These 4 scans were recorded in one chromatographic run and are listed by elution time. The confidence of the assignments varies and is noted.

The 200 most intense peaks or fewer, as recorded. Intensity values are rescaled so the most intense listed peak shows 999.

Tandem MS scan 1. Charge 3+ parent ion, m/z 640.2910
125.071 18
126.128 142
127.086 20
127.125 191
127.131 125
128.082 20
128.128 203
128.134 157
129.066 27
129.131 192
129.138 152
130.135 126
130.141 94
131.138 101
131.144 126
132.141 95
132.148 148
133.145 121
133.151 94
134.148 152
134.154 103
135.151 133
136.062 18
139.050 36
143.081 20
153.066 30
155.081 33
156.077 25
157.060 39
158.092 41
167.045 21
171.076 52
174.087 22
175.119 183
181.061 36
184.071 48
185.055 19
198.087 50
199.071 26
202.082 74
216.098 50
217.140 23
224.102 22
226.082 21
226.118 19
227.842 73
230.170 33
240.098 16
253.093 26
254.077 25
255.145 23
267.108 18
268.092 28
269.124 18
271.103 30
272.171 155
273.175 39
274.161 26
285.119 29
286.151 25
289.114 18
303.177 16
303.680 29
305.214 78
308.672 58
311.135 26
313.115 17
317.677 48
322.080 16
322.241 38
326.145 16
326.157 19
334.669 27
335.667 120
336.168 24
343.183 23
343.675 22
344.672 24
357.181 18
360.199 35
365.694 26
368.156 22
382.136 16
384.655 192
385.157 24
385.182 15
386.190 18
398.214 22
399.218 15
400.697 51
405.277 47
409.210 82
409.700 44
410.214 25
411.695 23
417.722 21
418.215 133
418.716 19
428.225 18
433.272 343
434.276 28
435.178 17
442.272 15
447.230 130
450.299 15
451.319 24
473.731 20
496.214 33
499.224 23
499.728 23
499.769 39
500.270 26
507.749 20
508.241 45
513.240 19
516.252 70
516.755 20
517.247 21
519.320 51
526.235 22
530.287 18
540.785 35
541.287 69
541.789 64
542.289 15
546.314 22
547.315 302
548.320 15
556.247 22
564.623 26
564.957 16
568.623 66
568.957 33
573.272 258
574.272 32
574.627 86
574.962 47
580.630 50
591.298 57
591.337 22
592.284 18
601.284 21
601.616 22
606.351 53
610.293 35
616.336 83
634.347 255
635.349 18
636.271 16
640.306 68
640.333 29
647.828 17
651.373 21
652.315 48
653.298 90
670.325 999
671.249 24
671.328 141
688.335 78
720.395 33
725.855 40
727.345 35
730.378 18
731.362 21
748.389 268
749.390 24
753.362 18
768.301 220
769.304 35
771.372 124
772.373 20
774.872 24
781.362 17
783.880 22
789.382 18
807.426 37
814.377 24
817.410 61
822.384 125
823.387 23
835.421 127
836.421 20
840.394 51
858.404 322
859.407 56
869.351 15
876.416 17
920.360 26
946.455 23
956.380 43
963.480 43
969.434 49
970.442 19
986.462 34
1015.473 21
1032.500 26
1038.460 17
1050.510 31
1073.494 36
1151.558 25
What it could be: {"(tmtpro)-QNSNSQSTPGS(ph)SGQR": 0.95}
Calculated monoisotopic mass: 1917.8503 Da
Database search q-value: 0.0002
Order not fixed by the main ion series: G10-S11
Peaks accounted for:
- 126.128: reporter ion
- 127.086: int. PG-28
- 127.125: reporter ion
- 127.131: reporter ion
- 128.128: reporter ion
- 128.134: reporter ion
- 129.131: reporter ion
- 129.138: reporter ion
- 130.135: reporter ion
- 130.141: reporter ion
- 131.138: reporter ion
- 131.144: reporter ion
- 132.141: reporter ion
- 132.148: reporter ion
- 133.145: reporter ion
- 133.151: reporter ion
- 134.148: reporter ion
- 134.154: reporter ion
- 135.151: reporter ion
- 155.081: int. PG
- 158.092: y1-17
- 174.087: int. NS-28
- 175.119: y1
- 184.071: int. NS-18
- 198.087: int. SQ-18
- 202.082: int. NS
- 216.098: int. SQ
- 271.103: int. SNS-18
- 286.151: y2-17
- 289.114: int. SNS
- 303.177: y2
- 305.214: tag ion
- 322.080: int. PGS(ph)
- 335.667: y7-98^2
- 336.168: y7-98^2 iso1
- 360.199: y3
- 384.655: y7^2
- 385.157: y7^2 iso1
- 386.190: y8-98^2
- 405.277: a1
- 433.272: b1
- 434.276: b1 iso1
- 435.178: y8^2
- 447.230: y4
- 516.252: y5-98
- 519.320: a2
- 530.287: b2-17
- 547.315: b2
- 548.320: b2 iso1
- 573.272: y6-98
- 574.272: y6-98 iso1
- 606.351: a3
- 616.336: b3-18
- 634.347: b3
- 635.349: b3 iso1
- 670.325: y7-98
- 671.249: y6
- 671.328: y7-98 iso1
- 720.395: a4
- 730.378: b4-18
- 731.362: b4-17
- 748.389: b4
- 749.390: b4 iso1
- 768.301: y7
- 769.304: y7 iso1
- 771.372: y8-98
- 772.373: y8-98 iso1
- 807.426: a5
- 817.410: b5-18
- 835.421: b5
- 836.421: b5 iso1
- 858.404: y9-98
- 859.407: y9-98 iso1
- 869.351: y8
- 946.455: b6-17
- 956.380: y9
- 963.480: b6
- 986.462: y10-98
- 1032.500: b7-18
- 1050.510: b7
- 1073.494: y11-98
- 1151.558: b8

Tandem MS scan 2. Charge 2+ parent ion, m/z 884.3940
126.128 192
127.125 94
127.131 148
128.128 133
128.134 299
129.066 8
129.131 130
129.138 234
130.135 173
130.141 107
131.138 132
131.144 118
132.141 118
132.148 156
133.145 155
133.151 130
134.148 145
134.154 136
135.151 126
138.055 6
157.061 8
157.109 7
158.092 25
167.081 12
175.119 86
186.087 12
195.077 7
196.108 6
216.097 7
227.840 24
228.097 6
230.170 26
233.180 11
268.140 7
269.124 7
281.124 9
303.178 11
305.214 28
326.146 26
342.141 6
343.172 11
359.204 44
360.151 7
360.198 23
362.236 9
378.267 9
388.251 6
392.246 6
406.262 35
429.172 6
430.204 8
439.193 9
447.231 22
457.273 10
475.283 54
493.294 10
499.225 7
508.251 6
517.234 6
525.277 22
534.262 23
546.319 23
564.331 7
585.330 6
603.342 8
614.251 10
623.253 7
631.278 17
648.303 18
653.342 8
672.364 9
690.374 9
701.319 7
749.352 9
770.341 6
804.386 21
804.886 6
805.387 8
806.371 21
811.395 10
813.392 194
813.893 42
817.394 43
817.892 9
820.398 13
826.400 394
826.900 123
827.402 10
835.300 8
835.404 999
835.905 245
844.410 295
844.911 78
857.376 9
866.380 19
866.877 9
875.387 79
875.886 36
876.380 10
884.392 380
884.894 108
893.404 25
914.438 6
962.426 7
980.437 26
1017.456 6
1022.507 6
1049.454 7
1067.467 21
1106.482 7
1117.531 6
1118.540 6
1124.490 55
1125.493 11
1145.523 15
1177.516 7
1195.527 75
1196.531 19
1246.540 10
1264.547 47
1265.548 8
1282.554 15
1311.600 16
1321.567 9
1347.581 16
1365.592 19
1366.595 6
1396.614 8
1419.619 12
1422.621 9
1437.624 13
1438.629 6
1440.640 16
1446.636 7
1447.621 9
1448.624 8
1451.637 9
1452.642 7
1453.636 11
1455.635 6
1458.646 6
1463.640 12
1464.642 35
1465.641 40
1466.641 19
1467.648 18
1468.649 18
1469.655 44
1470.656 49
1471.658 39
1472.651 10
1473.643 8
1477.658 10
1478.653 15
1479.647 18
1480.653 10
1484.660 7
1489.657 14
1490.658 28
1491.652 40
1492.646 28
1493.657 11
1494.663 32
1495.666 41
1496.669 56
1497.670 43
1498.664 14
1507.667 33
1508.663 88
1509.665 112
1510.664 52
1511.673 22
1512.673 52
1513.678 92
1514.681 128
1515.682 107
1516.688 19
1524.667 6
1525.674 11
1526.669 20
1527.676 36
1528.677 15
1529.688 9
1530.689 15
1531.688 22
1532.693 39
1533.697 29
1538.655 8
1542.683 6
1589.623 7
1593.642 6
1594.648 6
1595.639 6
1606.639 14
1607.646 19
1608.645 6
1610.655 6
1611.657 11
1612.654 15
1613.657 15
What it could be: {"(tmtpro)-TS(ph)AGSSSGTNSSGQR": 0.98}
Calculated monoisotopic mass: 1766.7757 Da
Protein's organism: Homo sapiens
Order not fixed by the main ion series: none
Peaks accounted for:
- 126.128: reporter ion
- 127.125: reporter ion
- 127.131: reporter ion
- 128.128: reporter ion
- 128.134: reporter ion
- 129.066: int. AG
- 129.131: reporter ion
- 129.138: reporter ion
- 130.135: reporter ion
- 130.141: reporter ion
- 131.138: reporter ion
- 131.144: reporter ion
- 132.141: reporter ion
- 132.148: reporter ion
- 133.145: reporter ion
- 133.151: reporter ion
- 134.148: reporter ion
- 134.154: reporter ion
- 135.151: reporter ion
- 157.109: y1-18
- 158.092: y1-17
- 175.119: y1
- 186.087: int. GQ
- 216.097: int. TN
- 303.178: y2
- 305.214: tag ion
- 343.172: y3-17
- 360.151: int. SGTN
- 360.198: y3
- 378.267: a1
- 406.262: b1
- 430.204: y4-17
- 447.231: y4
- 475.283: b2-98
- 517.234: y5-17
- 534.262: y5
- 546.319: b3-98
- 603.342: b4-98
- 631.278: y6-17
- 648.303: y6
- 690.374: b5-98
- 701.319: b4
- 749.352: y7
- 770.341: b5-18
- 806.371: y8
- 835.404: prec-98^2
- 835.905: prec-98^2 iso1
- 857.376: b6-18
- 875.387: b6
- 884.392: prec^2
- 884.894: prec^2 iso1
- 893.404: y9
- 980.437: y10
- 1022.507: b9-98
- 1049.454: y11-18
- 1067.467: y11
- 1106.482: y12-18
- 1124.490: y12
- 1125.493: y12 iso1
- 1177.516: y13-18
- 1195.527: y13
- 1196.531: y13 iso1
- 1264.547: y14-98
- 1265.548: y14-98 iso1
- 1321.567: b11

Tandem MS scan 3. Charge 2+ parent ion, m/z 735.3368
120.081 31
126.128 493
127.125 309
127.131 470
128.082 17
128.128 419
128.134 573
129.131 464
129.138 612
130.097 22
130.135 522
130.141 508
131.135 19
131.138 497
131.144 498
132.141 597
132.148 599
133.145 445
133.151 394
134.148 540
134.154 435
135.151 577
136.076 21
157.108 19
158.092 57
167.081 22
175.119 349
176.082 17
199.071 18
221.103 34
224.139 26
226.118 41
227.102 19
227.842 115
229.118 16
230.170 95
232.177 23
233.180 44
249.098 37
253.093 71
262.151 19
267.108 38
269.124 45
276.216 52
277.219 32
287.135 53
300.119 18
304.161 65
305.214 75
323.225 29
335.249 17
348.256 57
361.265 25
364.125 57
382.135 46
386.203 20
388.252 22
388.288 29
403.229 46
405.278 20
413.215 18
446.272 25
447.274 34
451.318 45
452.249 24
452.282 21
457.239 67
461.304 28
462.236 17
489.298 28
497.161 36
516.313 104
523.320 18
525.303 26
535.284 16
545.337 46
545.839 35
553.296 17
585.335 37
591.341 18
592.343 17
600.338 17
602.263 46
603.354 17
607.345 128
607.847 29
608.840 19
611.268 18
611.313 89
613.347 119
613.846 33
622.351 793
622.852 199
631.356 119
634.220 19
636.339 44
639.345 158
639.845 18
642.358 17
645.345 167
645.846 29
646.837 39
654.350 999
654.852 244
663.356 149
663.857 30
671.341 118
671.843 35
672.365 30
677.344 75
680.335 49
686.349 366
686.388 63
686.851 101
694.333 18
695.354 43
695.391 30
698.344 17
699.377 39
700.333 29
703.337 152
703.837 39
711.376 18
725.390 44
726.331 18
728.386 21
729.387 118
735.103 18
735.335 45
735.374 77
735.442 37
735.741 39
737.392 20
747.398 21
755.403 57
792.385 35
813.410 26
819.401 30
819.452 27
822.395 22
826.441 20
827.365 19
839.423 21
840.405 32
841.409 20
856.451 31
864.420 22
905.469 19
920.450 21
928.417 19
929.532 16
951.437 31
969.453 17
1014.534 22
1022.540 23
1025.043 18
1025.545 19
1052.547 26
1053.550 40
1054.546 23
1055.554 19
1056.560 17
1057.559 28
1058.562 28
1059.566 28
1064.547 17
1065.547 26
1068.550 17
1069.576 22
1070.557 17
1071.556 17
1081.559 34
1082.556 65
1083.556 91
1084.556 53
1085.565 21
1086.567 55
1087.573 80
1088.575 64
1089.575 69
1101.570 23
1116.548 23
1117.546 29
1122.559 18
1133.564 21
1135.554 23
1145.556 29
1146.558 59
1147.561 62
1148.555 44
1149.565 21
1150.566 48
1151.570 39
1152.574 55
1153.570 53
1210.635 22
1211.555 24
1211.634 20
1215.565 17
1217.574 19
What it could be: {"(tmtpro)-M(ox)TM(ox)SS(ph)LVER": 0.80, "(tmtpro)-M(ox)TM(ox)S(ph)SLVER": 0.20}
Positional isomers that this scan does not fully resolve.
Protein's organism: Homo sapiens
Peaks accounted for (top candidate):
- 126.128: reporter ion
- 127.125: reporter ion
- 127.131: reporter ion
- 128.128: reporter ion
- 128.134: reporter ion
- 129.131: reporter ion
- 129.138: reporter ion
- 130.135: reporter ion
- 130.141: reporter ion
- 131.135: reporter ion
- 131.138: reporter ion
- 131.144: reporter ion
- 132.141: reporter ion
- 132.148: reporter ion
- 133.145: reporter ion
- 133.151: reporter ion
- 134.148: reporter ion
- 134.154: reporter ion
- 135.151: reporter ion
- 157.108: y1-18
- 158.092: y1-17
- 175.119: y1
- 287.135: y2-17
- 304.161: y2
- 305.214: tag ion
- 386.203: y3-17
- 403.229: y3
- 452.249: b1
- 489.298: b2-64
- 516.313: y4
- 525.303: a2
- 535.284: b2-18
- 553.296: b2
- 585.335: y5-98
- 672.365: y6-98
- 686.349: prec-98^2
- 686.851: prec-98^2 iso1
- 700.333: b3
- 703.337: prec-64^2
- 703.837: prec-64^2 iso1
- 726.331: prec-18^2
- 735.335: prec^2
- 819.401: y7-98
- 920.450: y8-98

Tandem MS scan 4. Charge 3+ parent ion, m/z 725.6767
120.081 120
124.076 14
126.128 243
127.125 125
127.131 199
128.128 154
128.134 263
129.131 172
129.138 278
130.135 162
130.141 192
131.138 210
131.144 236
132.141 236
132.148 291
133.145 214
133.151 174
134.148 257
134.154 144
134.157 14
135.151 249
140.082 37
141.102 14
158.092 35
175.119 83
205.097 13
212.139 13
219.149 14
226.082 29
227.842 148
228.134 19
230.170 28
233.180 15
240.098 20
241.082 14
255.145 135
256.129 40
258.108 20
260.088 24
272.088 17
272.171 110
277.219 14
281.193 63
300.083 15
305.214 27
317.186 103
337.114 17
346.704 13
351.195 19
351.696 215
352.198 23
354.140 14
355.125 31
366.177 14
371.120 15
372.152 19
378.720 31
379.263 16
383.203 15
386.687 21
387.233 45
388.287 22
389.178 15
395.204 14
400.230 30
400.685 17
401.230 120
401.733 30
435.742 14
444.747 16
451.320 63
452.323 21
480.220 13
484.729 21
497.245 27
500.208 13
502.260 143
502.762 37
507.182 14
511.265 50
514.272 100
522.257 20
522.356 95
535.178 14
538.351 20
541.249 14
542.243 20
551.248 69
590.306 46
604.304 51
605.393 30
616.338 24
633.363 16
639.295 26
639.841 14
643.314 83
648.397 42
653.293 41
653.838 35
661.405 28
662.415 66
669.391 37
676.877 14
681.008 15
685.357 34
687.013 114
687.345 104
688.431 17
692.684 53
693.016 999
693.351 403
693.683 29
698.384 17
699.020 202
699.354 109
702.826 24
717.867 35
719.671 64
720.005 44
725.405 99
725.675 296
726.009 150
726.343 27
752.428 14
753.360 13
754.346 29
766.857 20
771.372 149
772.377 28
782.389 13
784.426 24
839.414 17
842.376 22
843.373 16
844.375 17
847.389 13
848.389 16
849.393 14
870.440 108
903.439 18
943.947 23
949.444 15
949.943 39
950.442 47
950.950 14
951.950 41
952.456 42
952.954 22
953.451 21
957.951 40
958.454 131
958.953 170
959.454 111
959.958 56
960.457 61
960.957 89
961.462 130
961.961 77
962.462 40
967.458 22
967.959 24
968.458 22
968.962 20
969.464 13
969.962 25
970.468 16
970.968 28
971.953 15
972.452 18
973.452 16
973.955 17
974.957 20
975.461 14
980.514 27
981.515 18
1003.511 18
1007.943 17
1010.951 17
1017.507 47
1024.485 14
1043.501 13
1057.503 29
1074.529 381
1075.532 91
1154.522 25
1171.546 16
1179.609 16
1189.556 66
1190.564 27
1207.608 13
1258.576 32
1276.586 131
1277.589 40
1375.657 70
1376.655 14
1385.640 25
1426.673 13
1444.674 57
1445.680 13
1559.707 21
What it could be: {"(tmtpro)-GRDS(ph)VSDGFVQENQPR": 0.99}
Calculated monoisotopic mass: 2174.0078 Da
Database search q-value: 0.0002
Protein's organism: Homo sapiens
Order not fixed by the main ion series: G1-D3
Peaks accounted for:
- 120.081: imm(F)
- 126.128: reporter ion
- 127.125: reporter ion
- 127.131: reporter ion
- 128.128: reporter ion
- 128.134: reporter ion
- 129.131: reporter ion
- 129.138: reporter ion
- 130.135: reporter ion
- 130.141: reporter ion
- 131.138: reporter ion
- 131.144: reporter ion
- 132.141: reporter ion
- 132.148: reporter ion
- 133.145: reporter ion
- 133.151: reporter ion
- 134.148: reporter ion
- 134.154: reporter ion
- 134.157: reporter ion
- 135.151: reporter ion
- 158.092: y1-17
- 175.119: y1
- 205.097: int. GF
- 228.134: int. VQ
- 240.098: int. QE-18
- 255.145: y2-17
- 258.108: int. QE
- 260.088: int. SDG
- 272.171: y2
- 305.214: tag ion
- 317.186: b3^2
- 351.696: b4-98^2
- 352.198: b4-98^2 iso1
- 354.140: int. QEN-18
- 372.152: int. QEN
- 383.203: y3-17
- 400.230: y3
- 400.685: b4^2
- 401.230: b5-98^2
- 401.733: b5-98^2 iso1
- 444.747: b6-98^2
- 484.729: b6-18^2
- 497.245: y4-17
- 500.208: int. QENQ
- 502.260: b7-98^2
- 502.762: b7-98^2 iso1
- 514.272: y4
- 542.243: b7-18^2
- 551.248: b7^2
- 604.304: b9-98^2
- 616.338: b3-17
- 633.363: b3
- 643.314: y5
- 653.293: b9^2
- 653.838: b10-98^2
- 693.016: prec-98^3
- 693.351: prec-98^3 iso1
- 693.683: prec-98^3 iso2
- 702.826: b10^2
- 717.867: b11-98^2
- 719.671: prec-18^3
- 720.005: prec-18^3 iso1
- 725.675: prec^3
- 726.009: prec^3 iso1
- 726.343: prec^3 iso2
- 753.360: y6-18
- 754.346: y6-17
- 766.857: b11^2
- 771.372: y6
- 772.377: y6 iso1
- 782.389: b12-98^2
- 839.414: b13-98^2
- 870.440: y7
- 903.439: b14-98^2
- 1003.511: b7-98
- 1017.507: y8
- 1057.503: y9-17
- 1074.529: y9
- 1075.532: y9 iso1
- 1171.546: y10-18
- 1189.556: y10
- 1190.564: y10 iso1
- 1207.608: b9-98
- 1258.576: y11-18
- 1276.586: y11
- 1277.589: y11 iso1
- 1375.657: y12
- 1376.655: y12 iso1
- 1444.674: y13-98
- 1445.680: y13-98 iso1
- 1559.707: y14-98

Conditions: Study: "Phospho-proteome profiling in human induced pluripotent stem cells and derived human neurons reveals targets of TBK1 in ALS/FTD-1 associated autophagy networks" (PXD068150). Sample source (organism): Homo sapiens. Experimental condition: method: TMTpro 18-plex, Orbitrap HCD MS2. Proteins were digested with trypsin. The method of fragmentation was HCD.